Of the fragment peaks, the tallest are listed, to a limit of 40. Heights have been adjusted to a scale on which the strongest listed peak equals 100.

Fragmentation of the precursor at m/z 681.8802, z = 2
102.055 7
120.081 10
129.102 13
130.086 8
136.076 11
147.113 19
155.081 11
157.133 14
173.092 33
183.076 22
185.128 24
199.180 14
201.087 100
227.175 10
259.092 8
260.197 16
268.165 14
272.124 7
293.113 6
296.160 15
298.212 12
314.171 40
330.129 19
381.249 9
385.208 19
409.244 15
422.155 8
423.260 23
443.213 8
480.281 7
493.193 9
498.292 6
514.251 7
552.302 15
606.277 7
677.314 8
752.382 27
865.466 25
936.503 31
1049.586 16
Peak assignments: 147.113: y1 +K, 260.197: y2 +L, 423.260: y3 +Y, 552.302: y4 +E, 752.382: y6 +AE, 865.466: y7 +L, 936.503: y8 +A, 1049.586: y9 +L, 201.087: b2 +EA, 314.171: b3 +I, 498.292: b5 +LA, 129.102: y1-18, 130.086: y1-17, 183.076: b2-18, 296.160: b3-18, 409.244: b4-18, 480.281: b5-18, 102.055: a1, 173.092: a2, 157.133: internal-AI-28, 185.128: internal-AI, 199.180: internal-IL-28, 227.175: internal-IL, 259.092: internal-EE, 293.113: internal-EY, 298.212: internal-AIL, 330.129: internal-AEE, 385.208: internal-ALAE, 422.155: internal-EEY, 443.213: internal-LAEE, 493.193: internal-AEEY, 136.076: imm(Y)
First choice: EAILALAEEYLK (prob. 0.99)
Elemental formula: C63H103N13O20
Monoisotopic mass: 1361.7442 Da
Backbone bonds with an ion: 9 of 11
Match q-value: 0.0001
From protein: NMDA receptor-regulated protein 1 (NCU07936, Q7S9Y2)
Location: 339-350
Order not shown by the fragments: E1-A2, A7-E8

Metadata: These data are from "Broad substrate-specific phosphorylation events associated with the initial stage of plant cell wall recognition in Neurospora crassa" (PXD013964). organism=Neurospora crassa. Sample conditions: strain: FGSC 2489; genotype: wild type; medium: Vogel's salts, pre-grown on 2% sucrose; treatment: glucomannodextrins; dose: 2 mM; time: 2 minute. Peptides were generated by digestion with trypsin. The spectra were recorded on Q Exactive.